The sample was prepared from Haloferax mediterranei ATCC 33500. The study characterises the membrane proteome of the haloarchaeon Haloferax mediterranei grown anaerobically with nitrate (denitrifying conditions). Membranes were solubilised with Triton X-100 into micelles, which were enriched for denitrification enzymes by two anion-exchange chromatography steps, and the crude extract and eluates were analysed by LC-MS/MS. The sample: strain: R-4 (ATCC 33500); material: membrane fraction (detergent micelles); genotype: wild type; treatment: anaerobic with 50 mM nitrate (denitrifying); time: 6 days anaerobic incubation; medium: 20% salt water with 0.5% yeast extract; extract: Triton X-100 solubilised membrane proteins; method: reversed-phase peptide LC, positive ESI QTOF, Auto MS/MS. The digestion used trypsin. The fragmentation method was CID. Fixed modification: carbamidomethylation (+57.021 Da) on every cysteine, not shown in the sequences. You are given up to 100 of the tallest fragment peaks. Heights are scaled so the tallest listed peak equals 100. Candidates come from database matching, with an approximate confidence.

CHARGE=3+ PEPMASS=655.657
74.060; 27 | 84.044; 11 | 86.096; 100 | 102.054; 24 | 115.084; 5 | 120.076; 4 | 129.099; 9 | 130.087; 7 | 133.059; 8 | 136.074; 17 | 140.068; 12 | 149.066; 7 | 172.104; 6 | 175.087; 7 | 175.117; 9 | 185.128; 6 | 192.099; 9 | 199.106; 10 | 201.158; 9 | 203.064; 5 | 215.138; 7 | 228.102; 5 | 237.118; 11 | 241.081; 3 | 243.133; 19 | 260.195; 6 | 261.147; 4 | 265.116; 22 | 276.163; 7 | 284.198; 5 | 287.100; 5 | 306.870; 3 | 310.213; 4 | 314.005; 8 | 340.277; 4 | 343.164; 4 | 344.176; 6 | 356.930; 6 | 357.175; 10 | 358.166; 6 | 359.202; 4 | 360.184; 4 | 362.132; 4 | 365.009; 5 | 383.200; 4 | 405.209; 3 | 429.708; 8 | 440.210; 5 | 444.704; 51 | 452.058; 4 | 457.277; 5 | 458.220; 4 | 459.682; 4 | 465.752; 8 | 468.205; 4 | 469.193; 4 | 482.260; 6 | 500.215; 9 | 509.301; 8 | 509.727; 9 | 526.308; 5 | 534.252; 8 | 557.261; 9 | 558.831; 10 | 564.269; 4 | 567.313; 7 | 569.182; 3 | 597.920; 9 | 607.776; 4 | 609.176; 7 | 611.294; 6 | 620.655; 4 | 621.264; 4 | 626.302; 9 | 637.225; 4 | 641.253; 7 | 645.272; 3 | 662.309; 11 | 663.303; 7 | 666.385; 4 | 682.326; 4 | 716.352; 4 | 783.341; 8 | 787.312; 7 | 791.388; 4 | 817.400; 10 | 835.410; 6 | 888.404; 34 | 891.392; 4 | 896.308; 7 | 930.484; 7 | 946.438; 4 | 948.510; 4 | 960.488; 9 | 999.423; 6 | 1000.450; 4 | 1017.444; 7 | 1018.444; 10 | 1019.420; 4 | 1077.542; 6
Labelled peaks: y1 175.117; y2 276.163; y3 405.209; y4 534.252; y5 662.309; y7 888.404; y7²⁺ 444.704; y8 1017.444; b2 265.116; b5 564.269; b8 835.410; b9 948.510; b10 1077.542; y5-NH3 645.272; y8-H2O 999.423; y8-H2O²⁺ 500.215; y9-NH3²⁺ 557.261; y10-NH3²⁺ 607.776; b7-H2O 716.352; b8-H2O 817.400; b9-H2O 930.484; LADG internal 357.175; immonium T 74.060; immonium E-H2O 84.044; immonium L/I 86.096; immonium E 102.054; immonium Y 136.074
Candidate sequences:
1) YTLADGLTIEPEQEETR - 99%
Molecular formula: C84H133N21O33
Explained intensity: 48%
Bonds covered: 10 of 16
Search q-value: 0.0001
Protein match: SpoOM family protein (HFX_5285, I3RA56)
Location: 70-86
Precursor neutral mass: 1963.949 Da
Residues the ladder does not order: Y1-T2, L3-D5, G6-T8, P11-E12